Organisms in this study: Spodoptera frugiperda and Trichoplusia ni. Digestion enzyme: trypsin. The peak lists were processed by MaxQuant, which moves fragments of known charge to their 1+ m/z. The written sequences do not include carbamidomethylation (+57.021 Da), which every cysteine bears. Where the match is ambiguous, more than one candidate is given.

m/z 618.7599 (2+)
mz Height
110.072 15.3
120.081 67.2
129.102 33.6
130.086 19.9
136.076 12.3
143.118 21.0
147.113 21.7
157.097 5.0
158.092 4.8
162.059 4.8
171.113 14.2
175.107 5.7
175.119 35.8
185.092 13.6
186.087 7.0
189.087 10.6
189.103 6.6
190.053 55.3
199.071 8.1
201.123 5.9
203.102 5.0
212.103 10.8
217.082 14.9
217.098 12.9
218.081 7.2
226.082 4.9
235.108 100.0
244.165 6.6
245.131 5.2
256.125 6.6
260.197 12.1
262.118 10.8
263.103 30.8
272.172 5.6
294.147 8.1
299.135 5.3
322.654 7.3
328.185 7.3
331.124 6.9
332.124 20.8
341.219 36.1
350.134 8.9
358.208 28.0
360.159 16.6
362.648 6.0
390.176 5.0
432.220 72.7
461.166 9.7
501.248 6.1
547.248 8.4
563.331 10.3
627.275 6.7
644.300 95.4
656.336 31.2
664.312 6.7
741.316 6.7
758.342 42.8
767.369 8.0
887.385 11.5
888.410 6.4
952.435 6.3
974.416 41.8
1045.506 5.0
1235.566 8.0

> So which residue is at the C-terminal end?
R, arginine.

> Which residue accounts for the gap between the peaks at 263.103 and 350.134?
Gap 87.031: serine (S), residue mass 87.032.

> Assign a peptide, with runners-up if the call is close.
N[+0.9840]FSENPDGAER (prob. 0.99)

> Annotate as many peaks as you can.
y1 = 175.119 | y4 = 432.220 | y5 = 547.248 | y6 = 644.300 | y6 2+ = 322.654 | y7 = 758.342 | y8 = 887.385 | y9 = 974.416 | b2 = 263.103 | b3 = 350.134 | y1-NH3 = 158.092 | y6-NH3 = 627.275 | y7-NH3 = 741.316 | b3-H2O = 332.124 | b4-H2O = 461.166 | a2 = 235.108 | SE-CO internal = 189.087 | SE-H2O internal = 199.071 | NP internal = 212.103 | SE internal = 217.082 | SEN internal = 331.124 | imm(F) = 120.081

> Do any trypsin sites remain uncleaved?
Missed sites: 0.

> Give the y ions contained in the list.
y1, y4, y5, y6, y7, y8 and y9.

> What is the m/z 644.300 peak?
Identity of m/z 644.300: y6 - the last 6 residues (PDGAER), charge 1+.

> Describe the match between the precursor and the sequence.
Calculated m/z: 618.7600; error: -0.2 ppm.